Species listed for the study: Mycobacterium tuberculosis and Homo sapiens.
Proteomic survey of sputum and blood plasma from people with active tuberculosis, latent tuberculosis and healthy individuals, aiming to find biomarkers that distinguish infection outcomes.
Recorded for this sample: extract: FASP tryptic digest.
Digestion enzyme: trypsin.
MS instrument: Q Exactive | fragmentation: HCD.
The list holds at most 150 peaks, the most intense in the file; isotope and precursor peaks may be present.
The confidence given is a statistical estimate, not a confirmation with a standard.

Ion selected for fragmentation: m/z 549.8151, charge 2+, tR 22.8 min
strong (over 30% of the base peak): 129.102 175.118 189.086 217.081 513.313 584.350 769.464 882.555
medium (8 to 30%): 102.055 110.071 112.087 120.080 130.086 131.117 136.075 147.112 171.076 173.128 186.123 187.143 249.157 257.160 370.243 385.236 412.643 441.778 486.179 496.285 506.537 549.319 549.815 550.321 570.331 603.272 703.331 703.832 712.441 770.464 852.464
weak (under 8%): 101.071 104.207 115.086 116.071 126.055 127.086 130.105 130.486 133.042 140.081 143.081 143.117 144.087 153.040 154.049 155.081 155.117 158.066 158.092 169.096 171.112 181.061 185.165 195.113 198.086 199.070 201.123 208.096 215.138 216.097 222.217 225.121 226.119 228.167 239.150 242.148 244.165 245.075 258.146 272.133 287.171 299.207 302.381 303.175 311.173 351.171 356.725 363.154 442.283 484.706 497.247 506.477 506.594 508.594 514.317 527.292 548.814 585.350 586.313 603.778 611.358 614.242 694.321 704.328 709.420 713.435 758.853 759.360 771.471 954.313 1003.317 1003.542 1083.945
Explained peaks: 175.118 y1 +R, 303.175 y2 +Q, 513.313 y4 +PL, 584.350 y5 +A, 712.441 y6 +K, 356.725 y6(2+), 769.464 y7 +G, 385.236 y7(2+), 882.555 y8 +I, 441.778 y8(2+), 217.081 b2 +SE, 258.146 b5(2+) +IGK, 586.313 b6 +A, 158.092 y1-NH3, 496.285 y4-NH3, 199.070 b2-H2O, 189.086 a2, 549.815 precursor(2+), 143.117 int. IG-CO, 169.096 int. AP, 171.112 int. IG, 186.123 int. GK, 242.148 int. LQ, 257.160 int. GKA, 299.207 int. IGK, 370.243 int. IGKA, 101.071 immonium Q, 102.055 immonium E, 112.087 immonium R-NH3, 442.283 y8(2+) M+1, 514.317 y4 M+1, 550.321 precursor(2+) M+1, 585.350 y5 M+1, 770.464 y7 M+1, 771.471 y7 M+2
Ranked matches:
1. SEIGKAPLQR 0.99
Modified residues: none; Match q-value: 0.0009; Species: Homo sapiens; Stretches of unproven order: S1-E2, P7-L8